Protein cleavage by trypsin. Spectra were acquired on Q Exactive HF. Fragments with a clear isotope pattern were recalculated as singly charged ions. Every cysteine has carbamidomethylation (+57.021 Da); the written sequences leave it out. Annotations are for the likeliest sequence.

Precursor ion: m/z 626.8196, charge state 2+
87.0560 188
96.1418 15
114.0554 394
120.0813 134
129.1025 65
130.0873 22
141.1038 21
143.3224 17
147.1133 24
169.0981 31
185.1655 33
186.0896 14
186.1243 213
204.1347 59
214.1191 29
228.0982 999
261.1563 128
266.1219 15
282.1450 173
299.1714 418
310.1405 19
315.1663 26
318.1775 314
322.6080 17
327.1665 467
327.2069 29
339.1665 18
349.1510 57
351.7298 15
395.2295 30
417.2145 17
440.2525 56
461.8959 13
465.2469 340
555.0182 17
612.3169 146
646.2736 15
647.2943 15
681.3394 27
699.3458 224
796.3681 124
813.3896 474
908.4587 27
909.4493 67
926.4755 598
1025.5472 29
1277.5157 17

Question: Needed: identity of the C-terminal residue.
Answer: K, lysine.

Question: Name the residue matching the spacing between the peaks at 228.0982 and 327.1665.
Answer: Gap of 99.0683 observed, consistent with residue mass 99.0684 for valine (V).

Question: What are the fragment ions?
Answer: Imm-N (87.0560), b1 (114.0554), Imm-F (120.0813), y1-18 (129.1025), y1-17 (130.0873), y1 (147.1133), y2-18 (186.1243), y2 (204.1347), internal NV (214.1191), b2 (228.0982), y3 (261.1563), a3 (299.1714), b3-17 (310.1405), internal LNS (315.1663), y4 (318.1775), b3 (327.1665), internal NSF (349.1510), b4 (440.2525), y5 (465.2469), y6 (612.3169), y7-18 (681.3394), y7 (699.3458), y8-17 (796.3681), y8 (813.3896), y9-18 (908.4587), y9-17 (909.4493), y9 (926.4755), y10 (1025.5472)

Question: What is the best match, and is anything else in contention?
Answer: (ac)-ANVLNSFFGGGK
Estimated confidence: high

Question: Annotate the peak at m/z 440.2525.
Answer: The peak at m/z 440.2525 belongs to b4, i.e. the first 4 residues (ANVL), charge 1+.

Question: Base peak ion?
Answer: Ion b2 is the peak at m/z 228.0982: the first 2 residues (AN), charge 1+.

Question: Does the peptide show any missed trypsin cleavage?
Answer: There are none.